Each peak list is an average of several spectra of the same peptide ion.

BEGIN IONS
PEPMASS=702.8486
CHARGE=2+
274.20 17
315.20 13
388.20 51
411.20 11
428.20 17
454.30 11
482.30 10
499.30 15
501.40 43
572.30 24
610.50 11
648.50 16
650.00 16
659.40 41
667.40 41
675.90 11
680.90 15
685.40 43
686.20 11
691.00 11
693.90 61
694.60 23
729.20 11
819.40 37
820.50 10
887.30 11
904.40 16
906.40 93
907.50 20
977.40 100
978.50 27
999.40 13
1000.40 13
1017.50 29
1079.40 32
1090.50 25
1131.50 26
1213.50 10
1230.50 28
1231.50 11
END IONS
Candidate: ANEIASC(cam)SALNVR - confident
Elemental formula: C56H97N19O21S
Calculated mass: 1403.6827 Da
Backbone bonds with an ion: 12 of 12
Stretches of unproven order: none
Fragment matches:
m/z 274.20: y2
m/z 315.20: b3
m/z 388.20: y3
m/z 411.20: b4-NH3
m/z 428.20: b4
m/z 482.30: b5-NH3
m/z 499.30: b5
m/z 501.40: y4
m/z 572.30: y5
m/z 610.50: y11²⁺
m/z 659.40: y6
m/z 667.40: y12²⁺
m/z 693.90: precursor-H2O²⁺
m/z 729.20: b7-NH3
m/z 819.40: y7
m/z 820.50: y7 M+1
m/z 887.30: b9-NH3
m/z 904.40: b9
m/z 906.40: y8
m/z 907.50: y8 M+1
m/z 977.40: y9
m/z 978.50: y9 M+1
m/z 999.40: b10-H2O
m/z 1000.40: b10-NH3
m/z 1017.50: b10
m/z 1090.50: y10
m/z 1131.50: b11
m/z 1213.50: b12-NH3
m/z 1230.50: b12
m/z 1231.50: b12 M+1

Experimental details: The sample analysed here came from Schizosaccharomyces pombe. Acquired with CID fragmentation. Fragments were measured at unit resolution, so match them within 0.5 m/z.